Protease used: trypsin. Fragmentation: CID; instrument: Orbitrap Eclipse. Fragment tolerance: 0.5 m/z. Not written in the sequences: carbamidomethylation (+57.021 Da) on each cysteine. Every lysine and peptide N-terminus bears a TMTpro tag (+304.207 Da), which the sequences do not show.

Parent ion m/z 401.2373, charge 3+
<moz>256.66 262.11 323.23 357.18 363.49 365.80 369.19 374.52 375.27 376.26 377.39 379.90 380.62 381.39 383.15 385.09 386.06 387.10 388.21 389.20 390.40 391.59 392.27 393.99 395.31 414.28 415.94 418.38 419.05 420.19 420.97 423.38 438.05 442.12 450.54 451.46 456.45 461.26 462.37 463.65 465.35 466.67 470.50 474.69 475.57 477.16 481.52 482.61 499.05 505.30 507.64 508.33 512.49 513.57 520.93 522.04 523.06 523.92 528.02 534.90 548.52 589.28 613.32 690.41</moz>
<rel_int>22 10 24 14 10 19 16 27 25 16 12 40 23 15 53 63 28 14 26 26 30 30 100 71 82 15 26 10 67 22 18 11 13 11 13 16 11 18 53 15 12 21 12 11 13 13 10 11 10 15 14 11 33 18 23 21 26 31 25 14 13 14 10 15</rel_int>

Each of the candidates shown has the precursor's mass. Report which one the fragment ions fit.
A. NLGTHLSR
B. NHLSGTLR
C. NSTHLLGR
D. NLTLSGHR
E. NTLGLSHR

A - NLGTHLSR. Ion matches (b and y): 11 for A, 4 for B, 2 for C, 4 for D and 5 for E.

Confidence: 85%
Ion assignments:
y4++	256.66
y2	262.11
y7++	392.27
p-H2O+++	395.31
b5++	414.28
y4	512.49
b3	589.28
y5	613.32
b4	690.41